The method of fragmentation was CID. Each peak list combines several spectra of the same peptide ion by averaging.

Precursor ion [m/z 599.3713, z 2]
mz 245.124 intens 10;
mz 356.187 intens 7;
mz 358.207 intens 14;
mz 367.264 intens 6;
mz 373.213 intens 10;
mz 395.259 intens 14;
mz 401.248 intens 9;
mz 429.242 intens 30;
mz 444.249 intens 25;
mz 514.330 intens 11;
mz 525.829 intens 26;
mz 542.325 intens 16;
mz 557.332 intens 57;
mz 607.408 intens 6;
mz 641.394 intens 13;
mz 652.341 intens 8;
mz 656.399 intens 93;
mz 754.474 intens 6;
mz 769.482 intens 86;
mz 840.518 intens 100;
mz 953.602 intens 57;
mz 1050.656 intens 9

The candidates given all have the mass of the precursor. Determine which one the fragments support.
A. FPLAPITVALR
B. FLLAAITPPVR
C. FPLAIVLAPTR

Choice C (FPLAIVLAPTR). Count the b and y ions that match: 8 for A, 2 for B and 15 for C.

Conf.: secure
Peak assignments:
- b(2), 245.124
- y(3)-NH3, 356.187
- b(3), 358.207
- y(3), 373.213
- int PLAI, 395.259
- a(4), 401.248
- b(4), 429.242
- y(4), 444.249
- a(5), 514.330
- y(10) 2+, 525.829
- b(5), 542.325
- y(5), 557.332
- int PLAIVL, 607.408
- b(6), 641.394
- y(6), 656.399
- b(7), 754.474
- y(7), 769.482
- y(8), 840.518
- y(9), 953.602
- y(10), 1050.656